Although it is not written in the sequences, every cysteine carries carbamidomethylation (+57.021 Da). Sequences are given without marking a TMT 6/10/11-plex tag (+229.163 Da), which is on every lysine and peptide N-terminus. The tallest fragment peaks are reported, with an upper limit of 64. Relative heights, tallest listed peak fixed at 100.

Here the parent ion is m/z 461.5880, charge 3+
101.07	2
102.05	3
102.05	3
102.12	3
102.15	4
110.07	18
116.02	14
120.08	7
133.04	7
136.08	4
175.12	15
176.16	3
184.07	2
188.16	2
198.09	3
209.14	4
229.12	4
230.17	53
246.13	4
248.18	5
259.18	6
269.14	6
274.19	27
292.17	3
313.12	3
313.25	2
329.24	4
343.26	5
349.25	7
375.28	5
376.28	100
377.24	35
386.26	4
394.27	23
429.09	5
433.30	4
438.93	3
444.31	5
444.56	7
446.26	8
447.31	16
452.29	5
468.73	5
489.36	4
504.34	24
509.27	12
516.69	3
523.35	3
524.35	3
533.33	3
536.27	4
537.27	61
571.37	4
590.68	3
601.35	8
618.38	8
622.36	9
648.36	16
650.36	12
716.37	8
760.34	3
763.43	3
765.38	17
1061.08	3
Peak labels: 120.08 = imm F | 133.04 = imm C(cam) | 229.12 = int. LD | 230.17 = tag ion | 349.25 = a1 | 376.28 = y1 | 377.24 = b1 | 447.31 = y2 | 504.34 = y3 | 509.27 = a2 | 537.27 = b2 | 601.35 = y4-17 | 618.38 = y4 | 622.36 = a3 | 650.36 = b3 | 716.37 = y5-17 | 765.38 = b4
Call: FCLDNGAK
Conf.: 99%
Modified residues: only the fixed ones
Molecular formula: C55[13C]8H101N13[15N]2O17S
Monoisotopic mass: 1381.7430 Da
Error: -0.6 ppm
Intensity explained: 58%
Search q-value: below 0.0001
Protein match: Phosphoglycerate kinase 1 (Pgk1, P16617)
Protein's organism: Rattus norvegicus
Precursor neutral mass: 1381.742 Da

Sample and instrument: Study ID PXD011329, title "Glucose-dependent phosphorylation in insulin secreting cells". The sample comes from Rattus norvegicus. Sample details: strain: INS-1E; material: cell lysate; medium: Krebs-Ringer bicarbonate HEPES buffer; multiplexed conditions: high glucose 16.7 mM and low glucose 2.5 mM at 5, 30 and 60 min. The peptides come from proteins digested with trypsin. The experiment used LTQ Orbitrap Elite as its mass spectrometer.